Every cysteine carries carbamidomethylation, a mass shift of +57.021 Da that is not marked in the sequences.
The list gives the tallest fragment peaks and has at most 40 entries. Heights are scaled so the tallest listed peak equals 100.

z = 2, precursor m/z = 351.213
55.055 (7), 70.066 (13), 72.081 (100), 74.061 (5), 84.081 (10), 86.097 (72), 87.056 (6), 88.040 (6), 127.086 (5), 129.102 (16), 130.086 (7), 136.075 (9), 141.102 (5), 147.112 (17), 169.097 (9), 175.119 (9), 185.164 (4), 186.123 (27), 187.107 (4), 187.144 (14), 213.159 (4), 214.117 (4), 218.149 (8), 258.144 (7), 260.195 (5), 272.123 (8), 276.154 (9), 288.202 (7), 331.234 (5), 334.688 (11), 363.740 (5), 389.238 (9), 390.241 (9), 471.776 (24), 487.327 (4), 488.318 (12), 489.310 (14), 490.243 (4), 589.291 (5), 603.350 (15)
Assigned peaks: y1+ = 147.112, y2+ = 218.149, y3+ = 331.234, y5+ = 487.327, b3+ = 272.123, y1-H2O+ = 129.102, y1-NH3+ = 130.086, a2+ = 187.107, int. VL-CO = 185.164, int. VL = 213.159, V immonium = 72.081, K-NH3 immonium = 84.081, L/I immonium = 86.097, D immonium = 88.040
Assignment: VDGVLAK - very high, 98%
Molecular formula: C31H56N8O10
Matched intensity: 52%
Bonds covered: 5 of 6
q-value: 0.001
Protein: Membrane spanning protein (RAM_02195, A0A9R0NQV5)
Protein positions: 143-149
Observed mass: 700.411 Da
Order not fixed by the main ion series: V1-D2

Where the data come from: organism=Amycolatopsis mediterranei S699. Sample conditions: material: cells. Protein digestion was performed with trypsin. Mass spectrometer used: Q Exactive.